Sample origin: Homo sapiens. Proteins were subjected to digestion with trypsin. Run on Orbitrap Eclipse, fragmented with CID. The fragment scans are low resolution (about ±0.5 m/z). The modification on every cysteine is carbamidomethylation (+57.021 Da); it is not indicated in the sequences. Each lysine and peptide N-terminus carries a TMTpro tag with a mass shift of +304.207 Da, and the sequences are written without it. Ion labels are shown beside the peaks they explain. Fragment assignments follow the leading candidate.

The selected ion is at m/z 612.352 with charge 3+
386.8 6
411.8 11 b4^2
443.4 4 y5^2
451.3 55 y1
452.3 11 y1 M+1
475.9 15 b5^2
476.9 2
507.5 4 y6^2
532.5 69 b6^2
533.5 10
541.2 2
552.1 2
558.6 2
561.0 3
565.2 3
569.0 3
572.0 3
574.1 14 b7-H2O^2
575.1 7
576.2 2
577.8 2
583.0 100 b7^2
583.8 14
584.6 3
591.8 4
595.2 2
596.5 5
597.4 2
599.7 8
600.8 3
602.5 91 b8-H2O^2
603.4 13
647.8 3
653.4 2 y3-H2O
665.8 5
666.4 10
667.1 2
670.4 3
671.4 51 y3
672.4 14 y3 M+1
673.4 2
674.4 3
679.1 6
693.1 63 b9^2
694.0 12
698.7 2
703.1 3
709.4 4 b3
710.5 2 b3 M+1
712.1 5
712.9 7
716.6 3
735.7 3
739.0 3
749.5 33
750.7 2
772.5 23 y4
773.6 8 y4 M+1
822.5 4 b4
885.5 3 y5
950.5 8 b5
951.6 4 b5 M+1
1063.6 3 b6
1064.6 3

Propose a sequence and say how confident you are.
MCLLQITGYK
Est. probability: 99%

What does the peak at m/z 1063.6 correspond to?
The peak at m/z 1063.6 is assigned to b6, which represents the first 6 residues (MCLLQI), charge 1+.

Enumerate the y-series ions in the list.
y1, y3, y4, y5 and y6.

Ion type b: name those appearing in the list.
b3, b4, b5, b6, b7 and b9.